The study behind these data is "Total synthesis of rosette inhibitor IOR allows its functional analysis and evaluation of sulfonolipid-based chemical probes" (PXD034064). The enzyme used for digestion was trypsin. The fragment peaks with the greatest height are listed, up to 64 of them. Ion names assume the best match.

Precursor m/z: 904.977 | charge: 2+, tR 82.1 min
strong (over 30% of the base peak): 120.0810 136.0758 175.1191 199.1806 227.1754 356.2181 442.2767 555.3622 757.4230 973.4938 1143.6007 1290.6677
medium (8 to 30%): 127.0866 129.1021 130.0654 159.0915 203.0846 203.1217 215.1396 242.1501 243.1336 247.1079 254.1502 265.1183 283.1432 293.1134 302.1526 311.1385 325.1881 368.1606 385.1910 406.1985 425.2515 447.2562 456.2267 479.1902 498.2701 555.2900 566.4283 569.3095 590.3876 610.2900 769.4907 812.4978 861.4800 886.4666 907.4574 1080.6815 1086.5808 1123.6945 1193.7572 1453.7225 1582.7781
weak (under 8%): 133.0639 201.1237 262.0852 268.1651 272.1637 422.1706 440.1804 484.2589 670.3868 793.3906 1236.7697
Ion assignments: 175.1191 is y1; 442.2767 is y4; 555.3622 is y5; 670.3868 is y6; 757.4230 is y7; 886.4666 is y8; 973.4938 is y9; 1086.5808 is y10; 1143.6007 is y11; 1290.6677 is y12; 1453.7225 is y13; 1582.7781 is y14; 227.1754 is b2; 356.2181 is b3; 425.2515 is y4-NH3; 199.1806 is a2; 201.1237 is int. LS; 215.1396 is int. LE-CO; 243.1336 is int. LE; 265.1183 is int. EY-CO; 268.1651 is int. PAV; 283.1432 is int. YF-CO; 293.1134 is int. EY; 311.1385 is int. YF; 368.1606 is int. YFG; 406.1985 is int. LEY; 422.1706 is int. EYF-H2O; 440.1804 is int. EYF; 120.0810 is immonium F; 136.0758 is immonium Y
ID: ILEYFGLSESDLPAVR
Confidence: 99%
PTMs: none
Chemical formula: C83H129N19O26
Bond coverage: 12 of 15
Protein: Protein disulfide-isomerase (PTSG_07112, F2UE34)
Position in protein: 304-319
Taxon: Salpingoeca rosetta
Order not fixed by the main ion series: P13-V15